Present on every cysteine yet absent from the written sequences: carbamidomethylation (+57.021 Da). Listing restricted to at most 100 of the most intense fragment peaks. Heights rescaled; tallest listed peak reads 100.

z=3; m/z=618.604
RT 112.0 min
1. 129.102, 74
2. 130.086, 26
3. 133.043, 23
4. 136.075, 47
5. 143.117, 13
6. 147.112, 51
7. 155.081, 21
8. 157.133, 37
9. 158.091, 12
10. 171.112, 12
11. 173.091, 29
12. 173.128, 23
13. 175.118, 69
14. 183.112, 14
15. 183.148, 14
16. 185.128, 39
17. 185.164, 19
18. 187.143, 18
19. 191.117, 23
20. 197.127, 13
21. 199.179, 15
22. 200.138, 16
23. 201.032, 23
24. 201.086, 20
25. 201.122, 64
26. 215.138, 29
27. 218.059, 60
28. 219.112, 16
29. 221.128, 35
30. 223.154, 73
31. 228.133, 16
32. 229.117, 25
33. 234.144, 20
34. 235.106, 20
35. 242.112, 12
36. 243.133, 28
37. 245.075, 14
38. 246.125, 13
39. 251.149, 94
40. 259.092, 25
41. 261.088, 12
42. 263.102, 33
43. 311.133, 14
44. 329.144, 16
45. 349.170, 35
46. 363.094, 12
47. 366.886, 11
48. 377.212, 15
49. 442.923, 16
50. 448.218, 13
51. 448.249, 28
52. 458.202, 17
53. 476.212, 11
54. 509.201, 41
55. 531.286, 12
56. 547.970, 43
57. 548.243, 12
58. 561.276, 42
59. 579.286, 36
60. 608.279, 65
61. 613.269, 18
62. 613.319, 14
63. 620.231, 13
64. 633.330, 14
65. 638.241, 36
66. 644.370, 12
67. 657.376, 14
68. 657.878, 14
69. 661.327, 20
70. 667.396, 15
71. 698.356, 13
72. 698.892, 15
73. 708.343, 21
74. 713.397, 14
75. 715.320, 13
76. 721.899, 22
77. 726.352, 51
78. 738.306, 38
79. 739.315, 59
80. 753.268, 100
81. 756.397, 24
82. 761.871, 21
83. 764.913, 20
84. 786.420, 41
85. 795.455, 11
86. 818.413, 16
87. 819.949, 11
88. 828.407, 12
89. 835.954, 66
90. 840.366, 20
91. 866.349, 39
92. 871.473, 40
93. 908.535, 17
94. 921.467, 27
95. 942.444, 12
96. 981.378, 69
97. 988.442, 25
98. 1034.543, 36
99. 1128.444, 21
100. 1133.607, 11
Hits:
* HIPGSSFFDIDECSDK (99%)
Mods: only the fixed ones
Monoisotopic mass: 1852.7938 Da
Backbone bonds with an ion: 10 of 15
Protein: Sulfurtransferase (TST, A0A671WJ80)
Location: 78-93
Species: Sparus aurata
Neutral mass: 1852.790 Da
Fragment assignments: y1-H2O = 129.10 | y1-NH3 = 130.09 | imm(C(cam)) = 133.04 | y1 = 147.11 | a2 = 223.15 | int. PGS = 242.11 | b2 = 251.15 | int. PGSS = 329.14 | y3 = 349.17 | int. CSD = 363.09 | int. PGSSF = 476.21 | y4 = 509.20 | b6-H2O = 561.28 | b6 = 579.29 | y5-H2O = 620.23 | y5 = 638.24 | a7 = 698.36 | b7-H2O = 708.34 | b7 = 726.35 | y6 = 753.27 | y7 = 866.35 | y8 = 981.38 | b9 = 988.44 | y9 = 1128.44
Likely interfering peptide: AEFVHMLNATMCATTR, charge 3, m/z 618.29; its peaks: y1 = 175.12 | b2 = 201.09 | y3 = 377.21 | y4 = 448.25 | y5 = 608.28 | b6 = 715.32 | y6 = 739.32 | b7 = 828.41 | y7 = 840.37 | b8 = 942.44

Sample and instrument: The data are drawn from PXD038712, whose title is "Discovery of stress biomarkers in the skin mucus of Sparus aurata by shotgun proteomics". The sample derives from Sparus aurata. Conditions of this sample: material: skin mucus; treatment: repeated net-handling. Digestion: trypsin. Instrument for these spectra: Q Exactive.